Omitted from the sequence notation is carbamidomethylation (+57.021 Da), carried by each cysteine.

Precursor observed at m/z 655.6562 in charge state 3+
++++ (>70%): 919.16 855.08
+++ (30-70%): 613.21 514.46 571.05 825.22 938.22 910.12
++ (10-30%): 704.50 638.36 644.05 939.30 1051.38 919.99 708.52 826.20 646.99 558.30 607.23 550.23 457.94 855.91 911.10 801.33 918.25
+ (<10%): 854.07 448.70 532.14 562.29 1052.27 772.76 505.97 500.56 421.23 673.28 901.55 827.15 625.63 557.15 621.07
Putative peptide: KKGEDDKLILCDECNK (0.99)
Elemental formula: C80H137N23O30S2; Theoretical neutral mass: 1963.9343 Da; Error: +6.3 ppm; Share of listed intensity explained: 80%; Backbone bonds with an ion: 11 of 15; Source protein: Tyrosine-protein kinase BAZ1B (BAZ1B, Q9UIG0); Residues: 1192-1207; Organism: Homo sapiens; Precursor neutral mass: 1963.947 Da; Stretches of unproven order: G3-D5, C11-D12, C14-N15
Peak labels: y(3)+ = 421.23 | b(8)-H2O++ = 448.70 | b(8)++ = 457.94 | b(9)++ = 514.46 | y(4)-H2O+ = 532.14 | y(4)+ = 550.23 | b(5)+ = 558.30 | b(10)-NH3++ or b(10)-H2O++ = 562.29 | b(10)++ = 571.05 | y(15)+++ = 613.21 | y(10)++ = 646.99 | b(6)+ = 673.28 | y(11)++ = 704.50 | b(12)++ = 708.52 | b(13)++ = 772.76 | b(7)+ = 801.33 | y(6)+ = 825.22 | y(6)+ 13C = 826.20 | y(14)++ = 855.08 | b(15)++ = 910.12 | y(15)++ = 919.16 | y(7)+ = 938.22 | y(7)+ 13C = 939.30 | y(8)+ = 1051.38 | y(8)+ 13C = 1052.27

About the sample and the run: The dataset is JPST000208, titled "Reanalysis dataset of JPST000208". The biological source of the sample is Homo sapiens. The sample: material: cultured cells; health: colorectal cancer; mixed cell lines: SW480 (non-metastatic) and SW620 (metastatic). Proteolysis was carried out with trypsin. Spectra from LTQ Orbitrap Velos. Low-resolution MS/MS; allow 0.5 m/z on fragment masses.